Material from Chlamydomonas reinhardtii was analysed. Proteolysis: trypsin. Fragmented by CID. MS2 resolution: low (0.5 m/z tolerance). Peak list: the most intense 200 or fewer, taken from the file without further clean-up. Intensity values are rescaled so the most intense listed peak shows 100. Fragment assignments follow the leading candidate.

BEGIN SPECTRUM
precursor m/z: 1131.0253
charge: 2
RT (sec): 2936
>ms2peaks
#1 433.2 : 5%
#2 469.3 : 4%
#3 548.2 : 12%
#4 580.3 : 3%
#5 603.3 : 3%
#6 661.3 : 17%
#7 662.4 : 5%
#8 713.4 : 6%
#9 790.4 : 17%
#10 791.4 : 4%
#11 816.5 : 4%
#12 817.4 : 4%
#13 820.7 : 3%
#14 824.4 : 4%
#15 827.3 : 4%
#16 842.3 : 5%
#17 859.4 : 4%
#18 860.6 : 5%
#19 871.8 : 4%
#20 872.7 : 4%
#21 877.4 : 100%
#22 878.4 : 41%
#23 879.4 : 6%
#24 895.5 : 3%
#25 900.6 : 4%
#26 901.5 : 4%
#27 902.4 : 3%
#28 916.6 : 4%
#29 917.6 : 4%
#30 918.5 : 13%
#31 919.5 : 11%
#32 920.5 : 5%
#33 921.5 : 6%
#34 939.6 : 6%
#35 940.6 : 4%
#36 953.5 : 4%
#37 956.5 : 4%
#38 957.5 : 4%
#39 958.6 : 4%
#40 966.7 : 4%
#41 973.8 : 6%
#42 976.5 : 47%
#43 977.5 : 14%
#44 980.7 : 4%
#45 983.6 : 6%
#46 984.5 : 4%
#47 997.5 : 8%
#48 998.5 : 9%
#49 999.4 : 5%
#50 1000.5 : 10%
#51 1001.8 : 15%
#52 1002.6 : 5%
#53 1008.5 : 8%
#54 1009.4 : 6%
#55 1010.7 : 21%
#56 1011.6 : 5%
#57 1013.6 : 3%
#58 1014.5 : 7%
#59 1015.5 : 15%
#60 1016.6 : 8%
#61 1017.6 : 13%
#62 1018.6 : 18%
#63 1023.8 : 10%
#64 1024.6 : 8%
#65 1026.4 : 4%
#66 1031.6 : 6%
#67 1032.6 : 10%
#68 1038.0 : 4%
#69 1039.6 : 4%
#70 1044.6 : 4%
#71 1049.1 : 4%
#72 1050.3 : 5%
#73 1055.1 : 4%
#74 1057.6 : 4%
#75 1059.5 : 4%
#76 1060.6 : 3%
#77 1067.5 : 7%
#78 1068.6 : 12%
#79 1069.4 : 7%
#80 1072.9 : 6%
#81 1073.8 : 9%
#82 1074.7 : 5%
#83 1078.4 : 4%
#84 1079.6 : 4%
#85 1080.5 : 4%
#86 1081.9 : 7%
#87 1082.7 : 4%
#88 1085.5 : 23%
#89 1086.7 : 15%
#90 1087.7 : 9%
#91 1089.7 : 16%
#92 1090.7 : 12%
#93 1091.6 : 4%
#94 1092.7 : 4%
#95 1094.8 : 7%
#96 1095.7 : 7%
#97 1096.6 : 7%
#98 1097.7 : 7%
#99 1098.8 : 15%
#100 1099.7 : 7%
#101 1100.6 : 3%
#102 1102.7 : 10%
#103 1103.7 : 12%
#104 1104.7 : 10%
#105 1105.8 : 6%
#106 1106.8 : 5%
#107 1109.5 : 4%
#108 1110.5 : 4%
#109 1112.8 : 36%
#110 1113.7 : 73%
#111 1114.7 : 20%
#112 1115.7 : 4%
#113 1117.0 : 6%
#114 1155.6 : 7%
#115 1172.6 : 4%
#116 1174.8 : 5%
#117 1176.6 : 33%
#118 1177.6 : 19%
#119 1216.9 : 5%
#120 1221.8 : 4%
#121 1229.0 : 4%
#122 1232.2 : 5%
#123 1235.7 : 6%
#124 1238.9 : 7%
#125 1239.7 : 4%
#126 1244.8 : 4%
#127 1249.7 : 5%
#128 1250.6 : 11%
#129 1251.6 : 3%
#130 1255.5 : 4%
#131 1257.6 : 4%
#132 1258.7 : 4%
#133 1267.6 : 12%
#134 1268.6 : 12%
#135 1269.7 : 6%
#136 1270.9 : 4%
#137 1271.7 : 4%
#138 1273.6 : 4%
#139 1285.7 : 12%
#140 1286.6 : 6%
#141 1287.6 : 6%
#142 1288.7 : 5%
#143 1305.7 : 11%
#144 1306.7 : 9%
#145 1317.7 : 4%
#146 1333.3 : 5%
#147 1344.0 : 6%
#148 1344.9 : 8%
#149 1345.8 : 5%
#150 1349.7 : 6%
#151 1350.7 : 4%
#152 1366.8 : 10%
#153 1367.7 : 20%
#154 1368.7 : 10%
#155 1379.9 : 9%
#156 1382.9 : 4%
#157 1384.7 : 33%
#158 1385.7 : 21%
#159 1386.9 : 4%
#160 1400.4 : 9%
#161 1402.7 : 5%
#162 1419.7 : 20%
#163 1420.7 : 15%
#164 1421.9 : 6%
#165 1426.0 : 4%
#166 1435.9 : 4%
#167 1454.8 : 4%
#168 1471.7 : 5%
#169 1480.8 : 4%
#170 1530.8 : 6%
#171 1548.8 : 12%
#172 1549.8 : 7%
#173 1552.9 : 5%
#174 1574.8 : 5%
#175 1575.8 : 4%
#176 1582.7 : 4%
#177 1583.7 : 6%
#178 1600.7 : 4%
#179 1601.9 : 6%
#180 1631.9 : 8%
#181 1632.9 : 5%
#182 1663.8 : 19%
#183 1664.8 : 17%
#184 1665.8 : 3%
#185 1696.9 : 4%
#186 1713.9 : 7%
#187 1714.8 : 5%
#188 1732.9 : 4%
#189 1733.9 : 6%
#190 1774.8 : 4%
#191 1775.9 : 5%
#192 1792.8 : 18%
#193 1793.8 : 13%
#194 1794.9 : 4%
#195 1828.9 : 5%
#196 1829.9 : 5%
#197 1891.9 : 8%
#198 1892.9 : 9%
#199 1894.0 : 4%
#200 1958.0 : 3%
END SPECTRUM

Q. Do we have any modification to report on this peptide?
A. None.

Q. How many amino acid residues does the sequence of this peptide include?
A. Residues: 19.

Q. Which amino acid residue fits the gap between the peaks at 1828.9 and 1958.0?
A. Subtraction gives 129.1, which matches the residue mass of glutamate (E) (129.0).

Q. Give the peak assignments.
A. 433.2: y3 | 469.3: b4 | 548.2: y4 | 661.3: y5 | 662.4: y5 iso1 | 713.4: b6 | 790.4: y6 | 791.4: y6 iso1 | 824.4: b7-18 | 842.3: b7 | 859.4: y7-18 | 877.4: y7 | 878.4: y7 iso1 | 956.5: b8 | 976.5: y8 | 977.5: y8 iso1 | 1010.7: y17^2 | 1067.5: b9-18 | 1068.6: b9-17 | 1069.4: b9-17 iso1 | 1085.5: b9 | 1086.7: b9 iso1 | 1089.7: y9 | 1090.7: y9 iso1 | 1172.6: b10 | 1176.6: y10 | 1177.6: y10 iso1 | 1267.6: b11-18 | 1285.7: b11 | 1286.6: b11 iso1 | 1305.7: y11 | 1306.7: y11 iso1 | 1366.8: b12-18 | 1367.7: b12-17 | 1368.7: b12-17 iso1 | 1384.7: b12 | 1385.7: b12 iso1 | 1419.7: y12 | 1420.7: y12 iso1 | 1454.8: b13-17 | 1471.7: b13 | 1548.8: y13 | 1549.8: y13 iso1 | 1582.7: b14-18 | 1583.7: b14-17 | 1600.7: b14 | 1663.8: y14 | 1664.8: y14 iso1 | 1696.9: b15-17 | 1713.9: b15 | 1714.8: b15 iso1 | 1774.8: y15-18 | 1775.9: y15-18 iso1 | 1792.8: y15 | 1793.8: y15 iso1 | 1828.9: b16 | 1829.9: b16 iso1 | 1891.9: y16 | 1892.9: y16 iso1 | 1958.0: b17

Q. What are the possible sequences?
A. {"LQQVEDENESLVSELDEER": "high, 99%"}

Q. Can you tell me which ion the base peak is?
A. m/z 877.4, ion y7, the last 7 residues (SELDEER), charge 1+.